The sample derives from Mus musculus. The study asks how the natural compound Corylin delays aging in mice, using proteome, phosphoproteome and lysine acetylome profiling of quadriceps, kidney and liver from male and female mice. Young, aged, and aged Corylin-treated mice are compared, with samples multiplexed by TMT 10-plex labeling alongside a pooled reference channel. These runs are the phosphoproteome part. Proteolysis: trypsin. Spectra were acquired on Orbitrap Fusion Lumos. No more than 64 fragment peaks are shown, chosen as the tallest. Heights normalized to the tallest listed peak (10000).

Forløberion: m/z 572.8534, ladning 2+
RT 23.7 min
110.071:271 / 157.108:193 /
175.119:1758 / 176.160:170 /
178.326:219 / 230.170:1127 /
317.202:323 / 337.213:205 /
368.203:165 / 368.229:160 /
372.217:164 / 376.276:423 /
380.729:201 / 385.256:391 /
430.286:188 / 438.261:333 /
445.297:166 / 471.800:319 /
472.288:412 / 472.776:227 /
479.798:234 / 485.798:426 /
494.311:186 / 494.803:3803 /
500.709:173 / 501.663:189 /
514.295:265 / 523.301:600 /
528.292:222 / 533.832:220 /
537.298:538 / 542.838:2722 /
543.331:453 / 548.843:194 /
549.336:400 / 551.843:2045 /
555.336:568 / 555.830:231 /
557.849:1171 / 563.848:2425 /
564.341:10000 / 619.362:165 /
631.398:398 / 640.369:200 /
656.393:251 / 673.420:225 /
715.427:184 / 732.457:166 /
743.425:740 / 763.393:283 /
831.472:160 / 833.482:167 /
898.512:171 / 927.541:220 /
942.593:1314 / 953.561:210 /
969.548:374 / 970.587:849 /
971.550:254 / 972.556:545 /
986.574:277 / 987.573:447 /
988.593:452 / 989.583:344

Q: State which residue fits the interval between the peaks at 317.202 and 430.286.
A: The gap amounts to 113.084; the matching residue is leucine or isoleucine (L/I) at residue mass 113.084.

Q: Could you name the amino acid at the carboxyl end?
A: R, that is, arginine.

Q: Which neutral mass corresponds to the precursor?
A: Neutral mass: 1143.692 Da; formula: (m/z − 1.00728) × 2.

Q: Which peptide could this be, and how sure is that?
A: {"[TMT6plex]-SLSRSPIR": "very high, 99%"}

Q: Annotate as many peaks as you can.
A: 157.108 y(1)-H2O; 175.119 y(1); 230.170 intact tag; 317.202 b(1); 337.213 b(4)++; 368.229 y(3)-NH3; 372.217 b(5)-NH3++; 380.729 b(5)++; 385.256 y(3); 430.286 b(2); 472.288 y(4); 485.798 b(7)++; 563.848 parent-H2O++; 564.341 parent-NH3++; 656.393 b(4)-NH3; 673.420 b(4); 715.427 y(6); 743.425 b(5)-NH3; 942.593 a(7); 953.561 b(7)-NH3; 970.587 b(7)

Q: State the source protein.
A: Titin (Ttn, A2ASS6), residues 1411 to 1418.

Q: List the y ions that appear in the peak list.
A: y1, y3, y4 and y6.

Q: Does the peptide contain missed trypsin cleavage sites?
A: 1 (after R4).